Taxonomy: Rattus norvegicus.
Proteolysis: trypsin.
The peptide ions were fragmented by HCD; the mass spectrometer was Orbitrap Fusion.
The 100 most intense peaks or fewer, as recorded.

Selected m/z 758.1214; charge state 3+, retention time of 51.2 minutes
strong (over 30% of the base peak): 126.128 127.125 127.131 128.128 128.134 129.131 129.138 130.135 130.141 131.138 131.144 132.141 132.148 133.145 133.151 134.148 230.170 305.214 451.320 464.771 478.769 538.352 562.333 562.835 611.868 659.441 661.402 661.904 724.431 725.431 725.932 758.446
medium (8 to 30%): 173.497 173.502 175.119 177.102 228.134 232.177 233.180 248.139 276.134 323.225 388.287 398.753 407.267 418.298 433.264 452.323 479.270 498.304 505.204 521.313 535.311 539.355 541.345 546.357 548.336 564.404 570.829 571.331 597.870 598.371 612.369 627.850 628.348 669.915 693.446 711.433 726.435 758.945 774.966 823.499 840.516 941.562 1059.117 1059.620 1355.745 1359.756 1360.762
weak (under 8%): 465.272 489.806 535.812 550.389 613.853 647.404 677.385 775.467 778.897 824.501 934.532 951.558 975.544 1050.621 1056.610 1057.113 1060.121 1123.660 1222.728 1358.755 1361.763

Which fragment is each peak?
y1 (451.320) | y2 (538.352) | y3 (724.431) | y4 (823.499) | y5 (951.558) | y6 (1050.621) | b3++ (498.304) | b4 (1123.660) | b4++ (562.333) | b5 (1222.728) | b5++ (611.868) | b6++ (661.402) | b7++ (725.431) | b8++ (774.966) | y5-NH3 (934.532) | cleaved tag (305.214) | reporter ion (126.128) | reporter ion (127.125) | reporter ion (127.131) | reporter ion (128.128) | reporter ion (128.134) | reporter ion (129.131) | reporter ion (129.138) | reporter ion (130.135) | reporter ion (130.141) | reporter ion (131.138) | reporter ion (131.144) | reporter ion (132.141) | reporter ion (132.148) | reporter ion (133.145) | reporter ion (133.151) | reporter ion (134.148) | y1 isotope (452.323) | y2 isotope (539.355) | b4++ isotope (562.835) | b5++ isotope (612.369) | b6++ isotope (661.904) | b7++ isotope (725.932) | b7++ 2nd isotope (726.435) | b8++ isotope (775.467) | y4 isotope (824.501)

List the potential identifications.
{"[TMTpro]-K[TMTpro]EEQVVQVWSK[TMTpro]": "99%"}

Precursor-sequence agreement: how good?
The m/z calculates to 758.1209, so the error is +0.7 ppm.

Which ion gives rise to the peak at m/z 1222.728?
m/z 1222.728 is labelled b5, which refers to the first 5 residues (KEEQV), charge 1+.

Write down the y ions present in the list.
y1, y2, y3, y4, y5 and y6.

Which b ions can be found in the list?
b3, b4, b5, b6, b7 and b8.